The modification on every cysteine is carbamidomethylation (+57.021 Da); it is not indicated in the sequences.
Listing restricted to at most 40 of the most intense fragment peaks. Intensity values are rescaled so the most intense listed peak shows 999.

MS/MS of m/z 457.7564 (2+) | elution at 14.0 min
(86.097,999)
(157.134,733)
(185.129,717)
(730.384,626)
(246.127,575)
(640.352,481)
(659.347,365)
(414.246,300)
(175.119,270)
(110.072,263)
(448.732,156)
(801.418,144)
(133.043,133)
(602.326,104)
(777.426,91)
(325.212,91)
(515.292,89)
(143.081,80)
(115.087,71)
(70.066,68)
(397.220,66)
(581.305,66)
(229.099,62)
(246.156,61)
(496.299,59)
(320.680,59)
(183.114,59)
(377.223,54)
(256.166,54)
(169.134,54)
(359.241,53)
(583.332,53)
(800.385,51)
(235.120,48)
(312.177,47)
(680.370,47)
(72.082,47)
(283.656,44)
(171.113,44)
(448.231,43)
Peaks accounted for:
| m/z | ion |
|---|---|
| 72.082 | V immonium |
| 86.097 | L/I immonium |
| 115.087 | internal-AA-CO |
| 143.081 | internal-AA |
| 157.134 | a2 |
| 171.113 | internal-VA |
| 175.119 | y1 |
| 185.129 | b2 |
| 246.156 | y2 |
| 256.166 | b3 |
| 659.347 | y6 |
| 730.384 | y7 |
| 801.418 | y8 |
Assignment: LAAQVADAR, 95%
Molecular formula: C38H67N13O13; Error: +0.1 ppm; Matched intensity: 57%; Protein: Mg-protoporphyrin IX chelatase (FRAAL3727, Q0RJE2); Protein positions: 238-246; Protein's organism: Frankia alni; Stretches of unproven order: Q4-D7
Likely interfering peptide: CLGSHLAR/2 at m/z 457.24, with y3 359.241, y4 496.299, y5 583.332, y6 640.352

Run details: The sample derives from Frankia alni ACN14a. Experimental condition: strain: ACN14a. Cleaved with trypsin. Spectrometer: Q Exactive.